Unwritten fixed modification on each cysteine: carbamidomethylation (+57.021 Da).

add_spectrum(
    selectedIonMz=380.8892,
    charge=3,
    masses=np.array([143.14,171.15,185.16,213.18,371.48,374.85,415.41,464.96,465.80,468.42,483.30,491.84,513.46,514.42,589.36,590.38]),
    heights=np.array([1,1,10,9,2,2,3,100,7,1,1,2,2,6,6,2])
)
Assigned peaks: {"415.41": "y6++", "464.96": "y7++", "514.42": "y8++", "213.18": "b2", "185.16": "a2 or y4+++"}
Proposed peptide: LVVEFQHLR
Conf.: secure
PTMs: none; Formula: C53H85N15O13; Precursor error: +0.6 ppm; Cleavages seen: 3 of 8; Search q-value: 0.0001

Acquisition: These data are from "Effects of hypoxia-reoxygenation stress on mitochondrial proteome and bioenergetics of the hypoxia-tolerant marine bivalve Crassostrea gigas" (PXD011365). Sample species: Magallana gigas. Conditions of this sample: material: gill mitochondria; extract: phosphoprotein-enriched mitochondrial proteins. Digestion was done with trypsin. Fragments were measured at unit resolution, so match them within 0.5 m/z.